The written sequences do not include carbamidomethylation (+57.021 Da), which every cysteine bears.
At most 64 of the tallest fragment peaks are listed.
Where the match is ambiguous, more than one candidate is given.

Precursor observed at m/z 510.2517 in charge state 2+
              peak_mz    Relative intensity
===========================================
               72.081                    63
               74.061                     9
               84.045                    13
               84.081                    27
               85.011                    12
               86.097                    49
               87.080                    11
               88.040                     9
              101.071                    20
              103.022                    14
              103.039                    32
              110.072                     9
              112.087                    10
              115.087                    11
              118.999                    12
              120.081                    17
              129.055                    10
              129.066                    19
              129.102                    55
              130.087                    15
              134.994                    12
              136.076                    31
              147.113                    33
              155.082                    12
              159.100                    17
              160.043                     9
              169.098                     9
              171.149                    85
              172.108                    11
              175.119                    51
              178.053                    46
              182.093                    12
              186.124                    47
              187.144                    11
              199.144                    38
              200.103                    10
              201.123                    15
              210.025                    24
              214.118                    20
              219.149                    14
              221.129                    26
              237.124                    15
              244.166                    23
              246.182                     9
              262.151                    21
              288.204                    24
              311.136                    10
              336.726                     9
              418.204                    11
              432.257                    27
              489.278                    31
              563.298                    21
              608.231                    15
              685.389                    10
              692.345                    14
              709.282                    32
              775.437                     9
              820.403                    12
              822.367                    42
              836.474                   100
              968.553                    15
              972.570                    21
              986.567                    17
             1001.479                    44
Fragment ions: 175.119 is y1+; 262.151 is y2+; 432.257 is y4+; 563.298 is y5+; 692.345 is y6+; 820.403 is y7+; 200.103 is b2+; 182.093 is b2-H2O+; 311.136 is b3-NH3+; 101.071 is a1+; 172.108 is a2+; 84.045 is immonium E-H2O; 86.097 is immonium L/I; 112.087 is immonium R-NH3
Interpretation: QAQEMGLSR (very strong, 99%)
PTMs: none
Error: +2.2 ppm
Backbone bonds with an ion: 6 of 8
Measured neutral mass: 1018.489 Da
Stretches of unproven order: Q1-A2, G6-L7

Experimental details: Species listed for the study: Chlamydomonas reinhardtii and Saccharomyces cerevisiae. Yeast grown in full glucose medium, glass-bead lysis, GFP-Trap pull-down, on-bead trypsin digest, C18 stage tips; 30 cm C18 column, 90 min gradient, Q Exactive HF, data-dependent top15 HCD. Conditions of this sample: material: cell lysate; medium: full medium with 2% glucose; extract: GFP-Trap co-immunoprecipitation, on-bead tryptic digest. Proteins were cut into peptides with trypsin. Instrument used: Q Exactive HF. Processing: isotope clusters collapsed and converted to charge 1; other peaks left as measured.